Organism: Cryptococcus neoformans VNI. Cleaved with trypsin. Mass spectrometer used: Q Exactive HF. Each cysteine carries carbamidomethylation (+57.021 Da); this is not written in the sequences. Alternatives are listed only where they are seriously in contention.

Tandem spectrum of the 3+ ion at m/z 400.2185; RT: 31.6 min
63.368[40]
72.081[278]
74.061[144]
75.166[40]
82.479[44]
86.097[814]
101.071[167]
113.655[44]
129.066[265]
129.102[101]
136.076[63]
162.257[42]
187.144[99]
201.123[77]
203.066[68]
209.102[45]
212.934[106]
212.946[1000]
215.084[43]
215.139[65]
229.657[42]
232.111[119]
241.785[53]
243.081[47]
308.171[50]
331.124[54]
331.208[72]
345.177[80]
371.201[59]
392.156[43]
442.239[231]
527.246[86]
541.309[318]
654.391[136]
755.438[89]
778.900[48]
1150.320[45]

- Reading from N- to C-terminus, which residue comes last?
  Residue: lysine (K).

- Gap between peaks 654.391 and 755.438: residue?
  The two peaks differ by 101.047; this matches threonine (T), residue mass 101.048.

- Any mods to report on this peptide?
  No, nothing to report.

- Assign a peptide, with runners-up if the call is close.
  AGSDITIVAHSK
Conf.: confident, 99%
Could also be: -

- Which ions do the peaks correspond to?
  Imm-L/I = 86.097, y5 = 541.309, Imm-V = 72.081, b2 = 129.066, y4 = 442.239, a2 = 101.071, y1^2 = 74.061, y6 = 654.391, y1-H2O = 129.102, int(IT-CO) = 187.144, y7 = 755.438, b6-H2O = 527.246, int(SD) = 203.066, int(IT) = 215.139, y3 = 371.201, b4 = 331.124, int(VAH) = 308.171, int(AH) = 209.102

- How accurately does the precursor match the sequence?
  The deviation from the calculated m/z of 400.2191 is -1.4 ppm.

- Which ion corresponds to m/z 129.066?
  Peak at m/z 129.066, assigned b2: the first 2 residues (AG), charge 1+.

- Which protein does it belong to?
  Pyruvate dehydrogenase E1 component subunit beta (CNAG_05059, J9VJC0), residues 269 to 280.

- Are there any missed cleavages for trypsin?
  No missed cleavages.